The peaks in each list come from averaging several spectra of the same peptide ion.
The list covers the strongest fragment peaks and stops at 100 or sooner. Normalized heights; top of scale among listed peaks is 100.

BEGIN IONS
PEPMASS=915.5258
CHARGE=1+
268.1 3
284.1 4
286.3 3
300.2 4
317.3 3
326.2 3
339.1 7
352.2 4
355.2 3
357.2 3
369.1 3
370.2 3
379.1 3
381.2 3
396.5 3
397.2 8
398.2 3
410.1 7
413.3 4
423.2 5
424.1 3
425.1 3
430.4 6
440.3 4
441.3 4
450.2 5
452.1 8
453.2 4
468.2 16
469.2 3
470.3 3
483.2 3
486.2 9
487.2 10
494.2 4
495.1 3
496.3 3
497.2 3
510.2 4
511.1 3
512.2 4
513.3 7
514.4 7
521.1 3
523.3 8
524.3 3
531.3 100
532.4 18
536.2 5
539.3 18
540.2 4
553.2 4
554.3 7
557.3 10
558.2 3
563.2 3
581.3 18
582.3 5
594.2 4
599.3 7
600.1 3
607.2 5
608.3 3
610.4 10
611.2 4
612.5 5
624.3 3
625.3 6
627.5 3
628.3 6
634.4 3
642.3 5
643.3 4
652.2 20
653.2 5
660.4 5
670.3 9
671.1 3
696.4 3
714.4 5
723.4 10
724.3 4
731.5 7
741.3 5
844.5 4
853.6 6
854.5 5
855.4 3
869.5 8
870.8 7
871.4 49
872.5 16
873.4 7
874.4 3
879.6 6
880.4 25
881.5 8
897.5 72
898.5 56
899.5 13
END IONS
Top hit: AIAETLAAR
Conf.: very strong, 99%
Molecular formula: C39H70N12O13
Intensity explained: 34%
Bonds covered: 3 of 8
Protein's organism: Escherichia coli
Peaks accounted for: 531.3 -> y5, 897.5 -> prec-18, 652.2 -> b7-18, 581.3 -> b6-18, 532.4 -> y5 iso1, 468.2 -> b5-18, 723.4 -> b8-18, 486.2 -> b5, 670.3 -> b7, 653.2 -> b7-18 iso1, 582.3 -> b6-18 iso1, 724.3 -> b8-18 iso1, 469.2 -> b5-18 iso1

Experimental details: Origin (species): Escherichia coli. These are CID spectra. Low-resolution MS/MS; allow 0.5 m/z on fragment masses.